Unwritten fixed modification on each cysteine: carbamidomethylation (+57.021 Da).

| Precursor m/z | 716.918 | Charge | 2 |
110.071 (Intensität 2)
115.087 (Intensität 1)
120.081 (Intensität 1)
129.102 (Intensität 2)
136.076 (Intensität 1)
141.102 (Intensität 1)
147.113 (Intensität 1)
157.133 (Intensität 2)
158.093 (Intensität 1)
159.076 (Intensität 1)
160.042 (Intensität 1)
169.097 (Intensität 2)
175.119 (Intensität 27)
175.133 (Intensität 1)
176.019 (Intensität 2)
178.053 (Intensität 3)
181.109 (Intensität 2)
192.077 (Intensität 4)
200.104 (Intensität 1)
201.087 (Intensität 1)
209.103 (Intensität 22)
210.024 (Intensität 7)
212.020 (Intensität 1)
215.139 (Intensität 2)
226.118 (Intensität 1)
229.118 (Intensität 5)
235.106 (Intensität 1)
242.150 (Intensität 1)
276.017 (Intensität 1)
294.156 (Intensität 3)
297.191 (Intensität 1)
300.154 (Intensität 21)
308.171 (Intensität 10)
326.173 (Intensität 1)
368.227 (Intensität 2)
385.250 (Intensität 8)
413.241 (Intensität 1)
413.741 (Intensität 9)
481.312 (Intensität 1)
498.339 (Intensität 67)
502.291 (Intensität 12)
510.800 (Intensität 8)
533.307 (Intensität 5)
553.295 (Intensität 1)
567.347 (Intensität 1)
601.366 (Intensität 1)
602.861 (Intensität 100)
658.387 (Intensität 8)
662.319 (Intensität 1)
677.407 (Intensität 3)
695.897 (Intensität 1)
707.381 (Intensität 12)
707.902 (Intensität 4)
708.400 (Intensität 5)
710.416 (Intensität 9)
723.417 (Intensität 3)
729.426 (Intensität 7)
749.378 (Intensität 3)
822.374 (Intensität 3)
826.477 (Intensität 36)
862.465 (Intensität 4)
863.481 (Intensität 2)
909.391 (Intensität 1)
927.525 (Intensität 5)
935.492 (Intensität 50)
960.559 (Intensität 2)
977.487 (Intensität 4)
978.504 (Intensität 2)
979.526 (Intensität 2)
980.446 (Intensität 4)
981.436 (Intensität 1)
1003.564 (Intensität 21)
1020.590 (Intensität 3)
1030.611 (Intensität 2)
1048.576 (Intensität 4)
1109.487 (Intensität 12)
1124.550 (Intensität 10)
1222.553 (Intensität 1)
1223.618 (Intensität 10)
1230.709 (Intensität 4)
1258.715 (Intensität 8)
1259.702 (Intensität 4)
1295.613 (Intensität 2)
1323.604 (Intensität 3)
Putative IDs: {"LDALPGRPDLPLR": "near certain, 99%"}
Cleavages seen: 7 of 12
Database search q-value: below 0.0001
Organism: Pseudomonas aeruginosa
Observed mass: 1431.821 Da
Peak identities:
175.12  y1+
498.34  y4+
710.42  y6+
1020.59  y9+
510.80  y9++
567.35  y10++
602.86  y11++
229.12  b2+
300.15  b3+
413.24  b4+
723.42  b7+
935.49  b9+
1048.58  b10+
1258.72  b12+
158.09  y1-NH3+
368.23  y3-NH3+
481.31  y4-NH3+
1003.56  y9-NH3+
502.29  y9-NH3++
708.40  precursor-NH3++
326.17  internal-PDL

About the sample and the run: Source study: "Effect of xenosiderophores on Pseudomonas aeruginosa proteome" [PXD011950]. Biological source: Pseudomonas aeruginosa PAO1. Sample details: strain: PAO1; material: cell lysate; medium: iron-starvation medium. Digestion: trypsin. MS instrument: Q Exactive.